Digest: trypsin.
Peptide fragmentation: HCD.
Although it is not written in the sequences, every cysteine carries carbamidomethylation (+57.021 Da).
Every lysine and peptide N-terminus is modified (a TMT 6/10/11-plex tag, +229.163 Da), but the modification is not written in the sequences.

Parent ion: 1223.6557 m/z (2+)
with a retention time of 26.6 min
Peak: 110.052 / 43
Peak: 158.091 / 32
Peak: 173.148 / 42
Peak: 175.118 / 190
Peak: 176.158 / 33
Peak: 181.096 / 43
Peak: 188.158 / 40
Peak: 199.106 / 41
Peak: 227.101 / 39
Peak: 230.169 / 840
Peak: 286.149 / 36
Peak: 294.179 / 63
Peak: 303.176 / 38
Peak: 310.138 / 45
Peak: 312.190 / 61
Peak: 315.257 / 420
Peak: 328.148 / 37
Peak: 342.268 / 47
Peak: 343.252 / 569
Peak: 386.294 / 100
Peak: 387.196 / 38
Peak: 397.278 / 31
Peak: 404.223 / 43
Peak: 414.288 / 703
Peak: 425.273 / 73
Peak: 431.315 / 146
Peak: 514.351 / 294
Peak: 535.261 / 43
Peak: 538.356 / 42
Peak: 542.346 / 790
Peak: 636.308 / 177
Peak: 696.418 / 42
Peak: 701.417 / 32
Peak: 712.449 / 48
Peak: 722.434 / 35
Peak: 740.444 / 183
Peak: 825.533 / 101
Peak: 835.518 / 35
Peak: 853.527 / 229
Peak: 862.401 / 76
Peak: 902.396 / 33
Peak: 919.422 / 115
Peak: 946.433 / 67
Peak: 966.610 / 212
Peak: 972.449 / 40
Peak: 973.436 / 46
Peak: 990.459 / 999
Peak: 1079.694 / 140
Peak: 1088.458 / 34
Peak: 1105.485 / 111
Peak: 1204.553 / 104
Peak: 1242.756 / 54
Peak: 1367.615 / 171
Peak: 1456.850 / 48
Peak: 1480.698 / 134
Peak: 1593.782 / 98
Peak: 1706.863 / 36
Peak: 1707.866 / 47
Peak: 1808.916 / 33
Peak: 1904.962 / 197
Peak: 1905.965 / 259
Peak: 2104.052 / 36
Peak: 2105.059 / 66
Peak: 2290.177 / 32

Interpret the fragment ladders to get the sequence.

The precursor's neutral mass is 2445.297 Da, given m/z 1223.6557 and charge 2+.

For the y series, read from the C-terminus and start from water plus a proton (19.018):
y1 175.118: +156.100 = R
y2 303.176: +128.058 = Q
y3 404.223: +101.047 = T
y4 535.261: +131.038 = M
y5 636.308: +101.047 = T
y7 862.401: +226.093 = tentatively E + P, order unknown
y8 919.422: +57.021 = G
y9 990.459: +71.037 = A
y10 1105.485: +115.026 = D
y11 1204.553: +99.068 = V
y12 1367.615: +163.062 = Y
y13 1480.698: +113.083 = L/I
y14 1593.782: +113.084 = L/I
y15 1706.863: +113.081 = L/I
y17 1904.962: +198.099 = tentatively P + T, order unknown
y19 2104.052: +199.090 = tentatively A + Q, order unknown
Subtracting the last y ion from MH+: 342.25 = L/I with the terminal +229.16

The b ions, taken from the N-terminus, build up from a proton (1.007):
b1 343.252: +342.245 = L/I with the terminal +229.16
b2 414.288: +71.036 = A
b3 542.346: +128.058 = Q
b5 740.444: +198.098 = tentatively P + T, order unknown
b6 853.527: +113.083 = L/I
b7 966.610: +113.083 = L/I
b8 1079.694: +113.084 = L/I
b9 1242.756: +163.062 = Y
b11 1456.850: +214.094 = tentatively D + V, order unknown

Partial sequence: LAQ(198.098 Da)LLLYVDAG(226.093 Da)TMTQR. Leu and Ile weigh the same, so both are written L.

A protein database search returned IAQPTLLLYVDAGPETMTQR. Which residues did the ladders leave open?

198.098 = PT (calculated 198.100)
226.093 = PE (calculated 226.095)
Total: 2445.314 Da calculated, 2445.297 Da from the precursor.

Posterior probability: 99%
Explained peaks: {"158.091": "y1-17", "175.118": "y1", "181.096": "int. PT-18", "199.106": "int. PT", "227.101": "int. PE", "230.169": "whole tag", "286.149": "y2-17", "294.179": "int. PTL-18", "303.176": "y2", "310.138": "int. PET-18", "312.190": "int. PTL", "315.257": "a1", "328.148": "int. PET", "343.252": "b1", "386.294": "a2", "387.196": "y3-17", "404.223": "y3", "414.288": "b2", "425.273": "int. PTLL", "514.351": "a3", "535.261": "y4", "538.356": "int. PTLLL", "542.346": "b3", "636.308": "y5", "701.417": "int. PTLLLY", "712.449": "a5", "722.434": "b5-18", "740.444": "b5", "825.533": "a6", "835.518": "b6-18", "853.527": "b6", "862.401": "y7", "902.396": "y8-17", "919.422": "y8", "966.610": "b7", "972.449": "y9-18", "973.436": "y9-17", "990.459": "y9", "1079.694": "b8", "1088.458": "y10-17", "1105.485": "y10", "1204.553": "y11", "1242.756": "b9", "1367.615": "y12", "1456.850": "b11", "1480.698": "y13", "1593.782": "y14", "1706.863": "y15", "1707.866": "y15 13C", "1904.962": "y17", "1905.965": "y17 13C", "2104.052": "y19", "2105.059": "y19 13C"}